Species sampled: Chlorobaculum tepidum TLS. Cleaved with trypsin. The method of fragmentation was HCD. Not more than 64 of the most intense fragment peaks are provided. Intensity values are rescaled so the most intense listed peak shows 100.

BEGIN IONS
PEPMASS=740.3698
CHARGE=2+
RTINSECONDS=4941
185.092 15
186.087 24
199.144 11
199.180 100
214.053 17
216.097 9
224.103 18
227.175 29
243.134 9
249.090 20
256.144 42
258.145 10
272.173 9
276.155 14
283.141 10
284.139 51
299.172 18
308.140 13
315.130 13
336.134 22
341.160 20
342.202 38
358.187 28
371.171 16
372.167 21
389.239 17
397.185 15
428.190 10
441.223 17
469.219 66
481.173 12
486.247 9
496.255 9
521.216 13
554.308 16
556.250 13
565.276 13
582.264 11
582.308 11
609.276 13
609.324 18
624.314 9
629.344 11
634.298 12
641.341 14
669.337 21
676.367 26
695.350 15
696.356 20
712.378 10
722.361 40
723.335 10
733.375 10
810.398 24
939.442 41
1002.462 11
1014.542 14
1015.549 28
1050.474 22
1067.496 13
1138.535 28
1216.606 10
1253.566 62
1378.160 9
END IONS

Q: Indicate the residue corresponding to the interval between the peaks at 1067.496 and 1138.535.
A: A residue mass of 71.037, that of alanine (A), matches the observed gap of 71.039.

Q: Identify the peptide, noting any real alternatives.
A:
* LLDAQENSGYLEK (prob. 99%)

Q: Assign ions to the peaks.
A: {"199.180": "a2", "1253.566": "y11", "939.442": "y8", "342.202": "b3", "227.175": "b2", "1138.535": "y10", "810.398": "y7", "1050.474": "y9-NH3", "696.356": "y6", "609.324": "y5", "389.239": "y3", "397.185": "y7-NH3^2", "276.155": "y2", "315.130": "internal-DAQ", "1067.496": "y9", "258.145": "y2-H2O"}

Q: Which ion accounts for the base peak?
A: m/z 199.180 corresponds to a2, i.e. the first 2 residues (LL), charge 1+, minus CO.

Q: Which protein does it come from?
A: Putative arsenical pump-driving ATPase (CT1945, Q46366), residues 248 to 260.